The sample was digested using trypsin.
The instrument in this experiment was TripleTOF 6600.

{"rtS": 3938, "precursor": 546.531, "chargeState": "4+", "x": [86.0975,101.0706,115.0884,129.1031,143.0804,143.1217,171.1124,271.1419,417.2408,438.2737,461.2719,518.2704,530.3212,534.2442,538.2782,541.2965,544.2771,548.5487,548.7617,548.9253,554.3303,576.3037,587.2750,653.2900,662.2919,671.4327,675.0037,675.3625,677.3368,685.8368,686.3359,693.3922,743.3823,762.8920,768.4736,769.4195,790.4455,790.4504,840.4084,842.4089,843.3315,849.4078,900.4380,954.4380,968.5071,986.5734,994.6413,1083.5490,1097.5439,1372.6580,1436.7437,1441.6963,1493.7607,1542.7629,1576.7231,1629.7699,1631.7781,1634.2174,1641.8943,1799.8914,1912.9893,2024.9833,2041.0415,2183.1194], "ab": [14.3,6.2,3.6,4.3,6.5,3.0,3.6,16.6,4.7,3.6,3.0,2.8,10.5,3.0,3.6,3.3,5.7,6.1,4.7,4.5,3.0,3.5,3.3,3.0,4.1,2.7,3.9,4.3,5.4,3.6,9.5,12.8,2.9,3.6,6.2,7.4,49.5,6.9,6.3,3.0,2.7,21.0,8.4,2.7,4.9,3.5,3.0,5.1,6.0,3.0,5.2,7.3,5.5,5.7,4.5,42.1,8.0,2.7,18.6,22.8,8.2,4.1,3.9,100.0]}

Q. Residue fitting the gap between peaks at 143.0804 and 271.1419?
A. Peak-to-peak difference 128.0615; matches glutamine (Q), residue mass 128.0586.

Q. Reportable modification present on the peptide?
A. Yes, list carbamidomethylation on C10.

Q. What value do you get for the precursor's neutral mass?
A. That works out to 2182.095 Da: (m/z − 1.00728) × 4.

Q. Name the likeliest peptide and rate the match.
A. AAQLGLSTAC[Carbamidomethyl]IEKYTDKEGK [99%]

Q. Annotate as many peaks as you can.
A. 461.2719 y4+; 576.3037 y5+; 677.3368 y6+; 840.4084 y7+; 968.5071 y8+; 1097.5439 y9+; 685.8368 y11++; 1441.6963 y12+; 1542.7629 y13+; 1629.7699 y14+; 1799.8914 y16+; 900.4380 y16++; 1912.9893 y17+; 2041.0415 y18+; 143.0804 b2+; 271.1419 b3+; 554.3303 b6+; 129.1031 y1-H2O+; 115.0884 a2+; 86.0975 imm. L/I; 101.0706 imm. Q

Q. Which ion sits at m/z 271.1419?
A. The peak at m/z 271.1419 comes from b3+, that is, the first 3 residues (AAQ), charge 1+.

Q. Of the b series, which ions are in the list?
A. b2, b3 and b6.

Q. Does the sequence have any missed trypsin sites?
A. The peptide has 2, after K13 and K17.

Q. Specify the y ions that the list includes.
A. y4, y5, y6, y7, y8, y9, y11, y12, y13, y14, y16, y17 and y18.